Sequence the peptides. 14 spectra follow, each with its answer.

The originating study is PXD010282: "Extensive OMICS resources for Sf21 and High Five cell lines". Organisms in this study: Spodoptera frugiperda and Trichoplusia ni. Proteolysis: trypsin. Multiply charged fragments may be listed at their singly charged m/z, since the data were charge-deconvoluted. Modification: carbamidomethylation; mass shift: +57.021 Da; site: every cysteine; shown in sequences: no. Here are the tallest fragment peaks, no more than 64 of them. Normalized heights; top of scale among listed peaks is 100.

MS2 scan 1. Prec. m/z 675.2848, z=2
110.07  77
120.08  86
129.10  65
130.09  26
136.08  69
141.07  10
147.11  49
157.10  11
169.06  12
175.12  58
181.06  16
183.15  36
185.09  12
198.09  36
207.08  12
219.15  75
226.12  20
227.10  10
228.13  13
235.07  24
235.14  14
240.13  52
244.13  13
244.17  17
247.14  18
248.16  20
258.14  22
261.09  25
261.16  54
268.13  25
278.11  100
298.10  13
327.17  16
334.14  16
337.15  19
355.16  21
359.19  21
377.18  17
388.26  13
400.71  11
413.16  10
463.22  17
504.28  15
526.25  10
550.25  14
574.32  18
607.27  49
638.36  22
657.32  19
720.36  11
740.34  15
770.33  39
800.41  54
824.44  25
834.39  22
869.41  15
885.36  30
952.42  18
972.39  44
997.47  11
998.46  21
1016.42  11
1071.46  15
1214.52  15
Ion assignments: 147.11 (y1+ +K) | 248.16 (y2+ +T) | 740.34 (y6+) | 1016.42 (y8+ +M(+15.99)E) | 235.07 (b2+ +M(+15.99)S) | 334.14 (b3+ +V) | 129.10 (y1-H2O+) | 130.09 (y1-NH3+) | 359.19 (y3-H2O+) | 952.42 (y8-CH4SO+) | 207.08 (a2+) | 120.08 (imm F)
Call: M(+15.99)SVM(+15.99)ESFEETK
P(correct): 99%
Elemental formula: C55H88N12O23S2
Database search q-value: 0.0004

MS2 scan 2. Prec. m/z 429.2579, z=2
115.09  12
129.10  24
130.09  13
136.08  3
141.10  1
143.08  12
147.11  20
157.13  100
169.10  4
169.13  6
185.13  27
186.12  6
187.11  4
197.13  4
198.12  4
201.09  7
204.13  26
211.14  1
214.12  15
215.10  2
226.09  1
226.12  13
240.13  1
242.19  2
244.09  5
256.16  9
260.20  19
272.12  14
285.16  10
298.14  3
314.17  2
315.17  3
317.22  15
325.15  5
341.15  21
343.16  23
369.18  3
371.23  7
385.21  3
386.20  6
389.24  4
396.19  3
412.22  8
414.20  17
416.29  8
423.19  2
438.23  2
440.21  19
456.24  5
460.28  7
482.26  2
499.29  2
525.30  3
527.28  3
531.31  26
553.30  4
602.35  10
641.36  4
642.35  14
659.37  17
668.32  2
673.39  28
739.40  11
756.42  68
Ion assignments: 147.11 (y1+ +K) | 260.20 (y2+ +I) | 389.24 (y3+ +E) | 460.28 (y4+ +A) | 531.31 (y5+ +A) | 602.35 (y6+ +A) | 673.39 (y7+ +A) | 185.13 (b2+ +AI) | 256.16 (b3+ +A) | 129.10 (y1-H2O+) | 130.09 (y1-NH3+) | 242.19 (y2-H2O+) | 371.23 (y3-H2O+) | 157.13 (a2+) | 214.12 (AAA internal) | 272.12 (AAE internal) | 285.16 (AAAA internal) | 314.17 (AEI internal) | 343.16 (AAAE internal) | 385.21 (AAEI internal)
Call: AIAAAAEIK
P(correct): 99%
Elemental formula: C38H68N10O12
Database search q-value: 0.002

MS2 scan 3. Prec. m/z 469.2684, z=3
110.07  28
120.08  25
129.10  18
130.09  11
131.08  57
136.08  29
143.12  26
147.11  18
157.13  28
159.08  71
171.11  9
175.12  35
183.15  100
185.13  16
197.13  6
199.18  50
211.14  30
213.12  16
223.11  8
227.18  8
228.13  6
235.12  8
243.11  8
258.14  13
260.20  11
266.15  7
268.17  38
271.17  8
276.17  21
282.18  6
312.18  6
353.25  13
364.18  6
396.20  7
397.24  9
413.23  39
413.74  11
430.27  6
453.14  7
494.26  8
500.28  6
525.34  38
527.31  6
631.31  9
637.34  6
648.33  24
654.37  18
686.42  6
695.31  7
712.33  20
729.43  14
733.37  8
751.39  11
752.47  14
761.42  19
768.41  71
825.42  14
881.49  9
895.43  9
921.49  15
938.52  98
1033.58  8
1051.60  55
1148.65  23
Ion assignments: 175.12 (y1+ +R) | 276.17 (y2+ +T) | 413.23 (y3+ +H) | 654.37 (y5+ +QL) | 768.41 (y6+ +N) | 881.49 (y7+ +I) | 938.52 (y8+ +G) | 1051.60 (y9+ +L) | 1148.65 (y10+ +P) | 159.08 (b2+ +SA) | 258.14 (b3+ +V) | 396.20 (y3-NH3+) | 637.34 (y5-NH3+) | 751.39 (y6-NH3+) | 921.49 (y8-NH3+) | 1033.58 (y9-H2O+) | 131.08 (a2+) | 143.12 (AV-CO internal) | 171.11 (AV internal) | 183.15 (PL-CO internal) | 197.13 (VP internal) | 211.14 (PL internal) | 228.13 (IN internal) | 243.11 (NQ internal) | 268.17 (AVP internal) | 110.07 (imm H)
Call: SAVPLGINQLHTR
P(correct): 99%
Elemental formula: C61H104N20O18
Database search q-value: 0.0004

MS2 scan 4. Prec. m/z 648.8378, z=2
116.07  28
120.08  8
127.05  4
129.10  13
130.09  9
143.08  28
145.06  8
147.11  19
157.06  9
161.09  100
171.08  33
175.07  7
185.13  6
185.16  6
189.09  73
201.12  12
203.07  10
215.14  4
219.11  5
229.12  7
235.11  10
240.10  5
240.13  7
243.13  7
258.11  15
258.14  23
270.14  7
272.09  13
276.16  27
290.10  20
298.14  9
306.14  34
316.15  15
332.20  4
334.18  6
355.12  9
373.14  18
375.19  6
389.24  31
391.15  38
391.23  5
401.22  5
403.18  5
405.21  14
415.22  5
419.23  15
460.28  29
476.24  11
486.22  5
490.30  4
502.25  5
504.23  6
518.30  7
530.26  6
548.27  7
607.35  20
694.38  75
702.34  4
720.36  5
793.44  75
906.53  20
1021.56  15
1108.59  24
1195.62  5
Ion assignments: 147.11 (y1+ +K) | 276.16 (y2+ +E) | 389.24 (y3+ +L) | 460.28 (y4+ +A) | 607.35 (y5+ +F) | 694.38 (y6+ +S) | 793.44 (y7+ +V) | 906.53 (y8+ +I) | 1021.56 (y9+ +D) | 1108.59 (y10+ +S) | 1195.62 (y11+ +S) | 189.09 (b2+ +TS) | 391.15 (b4+ +SD) | 504.23 (b5+ +I) | 129.10 (y1-H2O+) | 130.09 (y1-NH3+) | 258.14 (y2-H2O+) | 171.08 (b2-H2O+) | 258.11 (b3-H2O+) | 373.14 (b4-H2O+) | 486.22 (b5-H2O+) | 161.09 (a2+) | 476.24 (a5+) | 157.06 (SS-H2O internal) | 175.07 (SS internal) | 185.13 (AL internal) | 201.12 (DI-CO internal) | 203.07 (SD internal) | 215.14 (LE-CO internal) | 219.11 (FA internal) | 229.12 (DI internal) | 235.11 (SF internal) | 243.13 (LE internal) | 272.09 (SSD-H2O internal) | 290.10 (SSD internal) | 298.14 (SDI-H2O internal) | 306.14 (SFA internal) | 316.15 (SDI internal) | 332.20 (FAL internal) | 334.18 (VSF internal) | 403.18 (SSDI internal) | 405.21 (VSFA internal) | 415.22 (SDIV internal) | 419.23 (SFAL internal) | 120.08 (imm F)
Call: TSSDIVSFALEK
P(correct): 99%
Elemental formula: C57H93N13O21
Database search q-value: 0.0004

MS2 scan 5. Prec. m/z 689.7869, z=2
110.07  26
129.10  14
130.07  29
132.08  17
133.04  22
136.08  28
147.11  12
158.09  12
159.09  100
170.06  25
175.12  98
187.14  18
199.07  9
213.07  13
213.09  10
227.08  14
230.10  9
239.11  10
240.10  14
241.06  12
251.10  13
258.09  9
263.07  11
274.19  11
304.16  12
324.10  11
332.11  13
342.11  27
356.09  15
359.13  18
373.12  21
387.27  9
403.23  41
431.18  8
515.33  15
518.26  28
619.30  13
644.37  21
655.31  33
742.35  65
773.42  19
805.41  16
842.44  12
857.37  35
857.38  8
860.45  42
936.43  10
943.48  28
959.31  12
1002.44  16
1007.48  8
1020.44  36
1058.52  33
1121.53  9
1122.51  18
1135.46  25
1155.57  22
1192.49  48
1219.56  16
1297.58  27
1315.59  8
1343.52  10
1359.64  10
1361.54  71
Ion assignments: 175.12 (y1+ +R) | 304.16 (y2+ +E) | 403.23 (y3+ +V) | 518.26 (y4+ +D) | 655.31 (y5+ +H) | 742.35 (y6+ +S) | 857.37 (y7+ +D) | 1020.44 (y8+ +Y) | 1135.46 (y9+ +D) | 1192.49 (y10+ +G) | 359.13 (b3+ +WGD) | 158.09 (y1-NH3+) | 110.07 (imm H) | 136.08 (imm Y) | 159.09 (imm W)
Call: WGDYDSHDVER
P(correct): 99%
Elemental formula: C59H79N17O22
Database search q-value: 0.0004

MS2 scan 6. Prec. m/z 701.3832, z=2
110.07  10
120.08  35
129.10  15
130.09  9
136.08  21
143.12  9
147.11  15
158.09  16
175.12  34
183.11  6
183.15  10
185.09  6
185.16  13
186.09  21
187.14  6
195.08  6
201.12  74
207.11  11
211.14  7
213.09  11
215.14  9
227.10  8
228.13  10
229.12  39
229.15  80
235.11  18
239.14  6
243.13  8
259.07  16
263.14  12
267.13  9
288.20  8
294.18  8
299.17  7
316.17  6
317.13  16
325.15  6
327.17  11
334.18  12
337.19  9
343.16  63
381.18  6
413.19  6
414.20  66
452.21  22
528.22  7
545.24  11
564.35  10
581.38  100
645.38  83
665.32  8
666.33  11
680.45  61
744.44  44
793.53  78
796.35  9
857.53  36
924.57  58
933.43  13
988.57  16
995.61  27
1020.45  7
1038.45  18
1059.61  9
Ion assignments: 175.12 (y1+ +R) | 288.20 (y2+ +L) | 645.38 (y5+ +PLM(+15.99)) | 744.44 (y6+ +V) | 857.53 (y7+ +L) | 988.57 (y8+ +M) | 1059.61 (y9+ +A) | 229.12 (b2+ +DL) | 343.16 (b3+ +N) | 414.20 (b4+ +A) | 545.24 (b5+ +M) | 158.09 (y1-NH3+) | 581.38 (y5-CH4SO+) | 680.45 (y6-CH4SO+) | 793.53 (y7-CH4SO+) | 924.57 (y8-CH4SO+) | 995.61 (y9-CH4SO+) | 325.15 (b3-H2O+) | 528.22 (b5-NH3+) | 201.12 (a2+) | 299.17 (LNA internal) | 316.17 (AML internal) | 317.13 (NAM internal)
Call: DLNAMLVPLM(+15.99)LR
P(correct): 99%
Elemental formula: C61H108N16O17S2
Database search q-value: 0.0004

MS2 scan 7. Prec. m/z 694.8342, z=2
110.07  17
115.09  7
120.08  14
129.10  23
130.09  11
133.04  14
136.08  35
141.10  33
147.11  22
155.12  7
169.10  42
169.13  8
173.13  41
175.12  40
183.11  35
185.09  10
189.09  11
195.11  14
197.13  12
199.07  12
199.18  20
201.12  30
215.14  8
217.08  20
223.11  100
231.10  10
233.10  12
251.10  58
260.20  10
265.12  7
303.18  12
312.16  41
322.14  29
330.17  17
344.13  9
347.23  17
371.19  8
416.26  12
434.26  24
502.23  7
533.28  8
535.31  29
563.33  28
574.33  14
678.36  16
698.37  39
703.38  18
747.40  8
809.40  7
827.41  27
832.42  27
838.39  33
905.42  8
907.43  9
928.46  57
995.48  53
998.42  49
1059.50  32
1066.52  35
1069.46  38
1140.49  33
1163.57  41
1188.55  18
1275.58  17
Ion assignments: 147.11 (y1+ +K) | 260.20 (y2+ +L) | 347.23 (y3+ +S) | 434.26 (y4+ +S) | 535.31 (y5+ +T) | 698.37 (y6+ +Y) | 827.41 (y7+ +E) | 928.46 (y8+ +T) | 1059.50 (y9+ +M) | 1188.55 (y10+ +E) | 1275.58 (y11+ +S) | 201.12 (b2+ +LS) | 330.17 (b3+ +E) | 129.10 (y1-H2O+) | 130.09 (y1-NH3+) | 809.40 (y7-H2O+) | 183.11 (b2-H2O+) | 312.16 (b3-H2O+) | 173.13 (a2+) | 136.08 (imm Y)
Call: LSEMTEYTSSLK
P(correct): 99%
Elemental formula: C59H97N13O23S
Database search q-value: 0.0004

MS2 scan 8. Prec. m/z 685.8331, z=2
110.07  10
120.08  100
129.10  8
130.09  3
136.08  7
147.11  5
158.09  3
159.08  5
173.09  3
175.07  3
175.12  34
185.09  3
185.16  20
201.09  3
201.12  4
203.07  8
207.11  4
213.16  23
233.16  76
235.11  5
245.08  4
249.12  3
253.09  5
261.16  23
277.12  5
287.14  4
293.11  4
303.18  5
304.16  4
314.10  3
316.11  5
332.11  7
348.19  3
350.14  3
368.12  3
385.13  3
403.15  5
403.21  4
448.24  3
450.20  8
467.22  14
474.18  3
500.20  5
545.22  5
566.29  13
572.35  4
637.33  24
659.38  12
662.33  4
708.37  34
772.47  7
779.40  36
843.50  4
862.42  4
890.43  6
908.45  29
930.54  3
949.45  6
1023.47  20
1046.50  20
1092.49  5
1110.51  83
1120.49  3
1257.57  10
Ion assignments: 175.12 (y1+ +R) | 304.16 (y2+ +E) | 467.22 (y3+ +Y) | 566.29 (y4+ +V) | 637.33 (y5+ +A) | 708.37 (y6+ +A) | 779.40 (y7+ +A) | 908.45 (y8+ +E) | 1023.47 (y9+ +D) | 1110.51 (y10+ +S) | 1257.57 (y11+ +F) | 261.16 (b2+ +LF) | 348.19 (b3+ +S) | 158.09 (y1-NH3+) | 287.14 (y2-NH3+) | 450.20 (y3-NH3+) | 890.43 (y8-H2O+) | 1092.49 (y10-H2O+) | 233.16 (a2+) | 173.09 (EA-CO internal) | 175.07 (SD-CO internal) | 201.09 (EA internal) | 203.07 (SD internal) | 207.11 (FS-CO internal) | 235.11 (FS internal) | 245.08 (DE internal) | 293.11 (YE internal) | 314.10 (SDE-H2O internal) | 316.11 (DEA internal) | 332.11 (SDE internal) | 403.15 (SDEA internal) | 120.08 (imm F) | 136.08 (imm Y)
Call: LFSDEAAAVYER
P(correct): 99%
Elemental formula: C61H91N15O21
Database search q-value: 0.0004

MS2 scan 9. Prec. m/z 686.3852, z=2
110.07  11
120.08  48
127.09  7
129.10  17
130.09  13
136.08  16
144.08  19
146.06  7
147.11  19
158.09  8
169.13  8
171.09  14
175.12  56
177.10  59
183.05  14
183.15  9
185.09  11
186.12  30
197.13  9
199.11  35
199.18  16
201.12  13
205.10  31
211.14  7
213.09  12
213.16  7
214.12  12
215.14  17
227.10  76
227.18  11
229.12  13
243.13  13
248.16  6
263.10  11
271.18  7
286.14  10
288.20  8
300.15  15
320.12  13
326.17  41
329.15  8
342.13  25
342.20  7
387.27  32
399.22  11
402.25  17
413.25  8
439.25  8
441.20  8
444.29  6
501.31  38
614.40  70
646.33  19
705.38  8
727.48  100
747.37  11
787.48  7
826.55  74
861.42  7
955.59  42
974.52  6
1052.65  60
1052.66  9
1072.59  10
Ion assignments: 175.12 (y1+ +R) | 288.20 (y2+ +L) | 402.25 (y3+ +N) | 501.31 (y4+ +V) | 614.40 (y5+ +L) | 727.48 (y6+ +I) | 826.55 (y7+ +V) | 955.59 (y8+ +E) | 1052.65 (y9+ +P) | 205.10 (b2+ +GF) | 320.12 (b3+ +D) | 158.09 (y1-NH3+) | 271.18 (y2-NH3+) | 177.10 (a2+) | 185.09 (DP-CO internal) | 186.12 (VN-CO internal) | 199.11 (PE-CO internal) | 199.18 (IL-CO internal) | 201.12 (EV-CO internal) | 213.09 (DP internal) | 213.16 (VI internal) | 214.12 (VN internal) | 227.10 (PE internal) | 227.18 (IL internal) | 229.12 (EV internal) | 263.10 (FD internal) | 326.17 (PEV internal) | 342.13 (DPE internal) | 342.20 (EVI internal) | 439.25 (PEVI internal) | 441.20 (DPEV internal) | 120.08 (imm F)
Call: GFDPEVILVNLR
P(correct): 99%
Elemental formula: C63H102N16O18
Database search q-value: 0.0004

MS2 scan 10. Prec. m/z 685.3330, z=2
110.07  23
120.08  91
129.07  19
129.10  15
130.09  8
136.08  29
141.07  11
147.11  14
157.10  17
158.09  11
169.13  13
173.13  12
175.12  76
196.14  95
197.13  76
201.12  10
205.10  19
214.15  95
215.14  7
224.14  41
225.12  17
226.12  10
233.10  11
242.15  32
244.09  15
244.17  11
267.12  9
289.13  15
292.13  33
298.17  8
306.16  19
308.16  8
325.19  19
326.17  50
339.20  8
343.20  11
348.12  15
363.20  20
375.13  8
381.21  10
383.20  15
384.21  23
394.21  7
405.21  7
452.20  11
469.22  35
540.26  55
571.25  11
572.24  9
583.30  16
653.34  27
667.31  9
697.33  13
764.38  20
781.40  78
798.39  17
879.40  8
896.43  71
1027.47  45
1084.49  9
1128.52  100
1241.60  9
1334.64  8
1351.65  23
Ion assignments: 175.12 (y1+ +R) | 306.16 (y2+ +M) | 469.22 (y3+ +Y) | 540.26 (y4+ +A) | 653.34 (y5+ +L) | 781.40 (y6+ +Q) | 896.43 (y7+ +D) | 1027.47 (y8+ +M) | 1128.52 (y9+ +T) | 1241.60 (y10+ +L) | 242.15 (b2+ +QL) | 343.20 (b3+ +T) | 158.09 (y1-NH3+) | 289.13 (y2-NH3+) | 452.20 (y3-NH3+) | 764.38 (y6-NH3+) | 879.40 (y7-NH3+) | 224.14 (b2-H2O+) | 225.12 (b2-NH3+) | 325.19 (b3-H2O+) | 326.17 (b3-NH3+) | 571.25 (b5-H2O+) | 572.24 (b5-NH3+) | 214.15 (a2+) | 197.13 (LT-H2O internal) | 205.10 (TM-CO internal) | 215.14 (LT internal) | 233.10 (TM internal) | 244.09 (DQ internal) | 348.12 (TMD internal) | 375.13 (MDQ internal) | 136.08 (imm Y)
Call: QLTMDQLAYMR
P(correct): 99%
Elemental formula: C58H96N16O18S2
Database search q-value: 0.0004

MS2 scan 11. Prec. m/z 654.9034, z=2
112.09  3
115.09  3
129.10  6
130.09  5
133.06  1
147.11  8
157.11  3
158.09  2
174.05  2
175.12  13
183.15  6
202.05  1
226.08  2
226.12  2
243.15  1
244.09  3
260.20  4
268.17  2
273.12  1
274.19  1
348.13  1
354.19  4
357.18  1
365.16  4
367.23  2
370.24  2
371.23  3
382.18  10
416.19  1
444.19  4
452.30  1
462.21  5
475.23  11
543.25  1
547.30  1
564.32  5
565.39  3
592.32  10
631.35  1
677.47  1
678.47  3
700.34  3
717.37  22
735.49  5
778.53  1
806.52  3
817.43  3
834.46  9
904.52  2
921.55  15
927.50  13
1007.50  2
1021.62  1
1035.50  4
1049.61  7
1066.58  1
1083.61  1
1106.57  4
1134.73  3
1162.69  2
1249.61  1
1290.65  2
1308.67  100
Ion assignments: 147.11 (y1+ +K) | 260.20 (y2+ +L) | 631.35 (y6+) | 452.30 (b4+) | 678.47 (b6+ +IL) | 735.49 (b7+ +G) | 806.52 (b8+ +A) | 921.55 (b9+ +D) | 1049.61 (b10+ +Q) | 1162.69 (b11+ +L) | 129.10 (y1-H2O+) | 130.09 (y1-NH3+) | 370.24 (y3-H2O+) | 371.23 (y3-NH3+) | 904.52 (b9-NH3+) | 778.53 (a8+) | 1021.62 (a10+) | 112.09 (imm R-NH3)
Call: RPVVILGADQLK
P(correct): 99%
Elemental formula: C59H105N17O16
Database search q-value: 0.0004

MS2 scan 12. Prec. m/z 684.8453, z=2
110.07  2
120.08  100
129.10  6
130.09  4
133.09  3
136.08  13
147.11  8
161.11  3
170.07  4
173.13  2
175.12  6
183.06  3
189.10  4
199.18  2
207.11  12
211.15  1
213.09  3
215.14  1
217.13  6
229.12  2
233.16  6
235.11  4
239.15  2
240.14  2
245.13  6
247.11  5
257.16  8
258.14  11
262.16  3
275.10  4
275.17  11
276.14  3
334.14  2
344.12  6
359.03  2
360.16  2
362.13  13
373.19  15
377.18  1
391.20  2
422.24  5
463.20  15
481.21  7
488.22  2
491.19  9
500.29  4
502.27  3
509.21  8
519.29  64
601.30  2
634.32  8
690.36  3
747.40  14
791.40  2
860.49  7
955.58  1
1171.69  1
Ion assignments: 147.11 (y1+ +K) | 275.17 (y2+ +Q) | 422.24 (y3+ +F) | 519.29 (y4+ +P) | 634.32 (y5+ +D) | 747.40 (y6+ +L) | 860.49 (y7+ +I) | 275.10 (b2+ +(-17.03)-QY) | 362.13 (b3+ +S) | 509.21 (b4+ +F) | 129.10 (y1-H2O+) | 130.09 (y1-NH3+) | 257.16 (y2-H2O+) | 258.14 (y2-NH3+) | 502.27 (y4-NH3+) | 344.12 (b3-H2O+) | 491.19 (b4-H2O+) | 247.11 (a2+) | 334.14 (a3+) | 481.21 (a4+) | 207.11 (SF-CO internal) | 213.09 (DP internal) | 217.13 (PF-CO internal) | 229.12 (LD internal) | 235.11 (SF internal) | 245.13 (PF internal) | 276.14 (FQ internal) | 360.16 (DPF internal) | 373.19 (PFQ internal) | 488.22 (DPFQ internal) | 120.08 (imm F) | 136.08 (imm Y)
Call: (-17.03)-QYSFILDPFQK
P(correct): 99%
Elemental formula: C67H93N13O18
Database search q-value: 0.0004

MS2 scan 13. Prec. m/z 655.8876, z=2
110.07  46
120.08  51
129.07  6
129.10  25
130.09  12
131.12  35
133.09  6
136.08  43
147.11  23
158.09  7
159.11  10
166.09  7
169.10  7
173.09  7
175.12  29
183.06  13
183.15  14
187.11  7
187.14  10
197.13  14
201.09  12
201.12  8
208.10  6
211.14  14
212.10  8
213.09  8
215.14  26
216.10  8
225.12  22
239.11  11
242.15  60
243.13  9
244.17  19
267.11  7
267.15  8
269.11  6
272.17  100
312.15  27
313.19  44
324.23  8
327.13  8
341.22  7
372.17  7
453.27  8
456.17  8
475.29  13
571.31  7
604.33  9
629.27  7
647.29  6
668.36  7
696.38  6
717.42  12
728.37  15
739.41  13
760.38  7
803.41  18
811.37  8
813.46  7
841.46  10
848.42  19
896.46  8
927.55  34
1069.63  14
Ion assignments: 147.11 (y1+ +K) | 475.29 (y4+ +TNI) | 604.33 (y5+ +E) | 717.42 (y6+ +I) | 927.55 (y8+ +PI) | 1069.63 (y10+ +AA) | 242.15 (b2+ +LQ) | 313.19 (b3+ +A) | 129.10 (y1-H2O+) | 130.09 (y1-NH3+) | 225.12 (b2-NH3+) | 324.23 (PII internal) | 453.27 (PIIE internal) | 668.36 (PIIETN internal)
Call: LQAAPIIETNIK
P(correct): 99%
Elemental formula: C59H103N15O18
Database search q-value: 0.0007

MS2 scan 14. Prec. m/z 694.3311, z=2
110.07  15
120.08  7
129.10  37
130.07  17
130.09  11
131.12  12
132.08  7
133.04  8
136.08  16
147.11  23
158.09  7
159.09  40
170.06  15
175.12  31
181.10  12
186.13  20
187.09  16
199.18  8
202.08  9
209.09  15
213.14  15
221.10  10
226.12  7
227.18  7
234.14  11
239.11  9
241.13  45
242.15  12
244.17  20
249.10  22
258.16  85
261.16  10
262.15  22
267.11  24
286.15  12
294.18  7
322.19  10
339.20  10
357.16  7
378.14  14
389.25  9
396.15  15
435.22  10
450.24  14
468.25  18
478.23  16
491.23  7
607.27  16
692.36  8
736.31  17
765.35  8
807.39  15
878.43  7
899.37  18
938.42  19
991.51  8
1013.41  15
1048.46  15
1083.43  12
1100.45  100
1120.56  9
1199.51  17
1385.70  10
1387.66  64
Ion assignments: 147.11 (y1+ +K) | 389.25 (y3+ +NK) | 692.36 (y6+ +STD) | 807.39 (y7+ +D) | 938.42 (y8+ +M) | 209.09 (b2+ +(-17.03)-QP) | 450.24 (b4+ +IQ) | 129.10 (y1-H2O+) | 130.09 (y1-NH3+) | 181.10 (a2+) | 294.18 (a3+) | 1387.66 (p+)
Call: (-17.03)-QPIQMDSTDNKK
P(correct): 90%
Elemental formula: C57H94N16O22S
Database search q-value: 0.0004
Likely also present: EHELIEMSSSPK [z=2] - 244.17 (y2+) | 267.11 (b2+) | 396.15 (b3+) | 765.35 (y7+) | 878.43 (y8+) | 991.51 (y9+) | 1120.56 (y10+)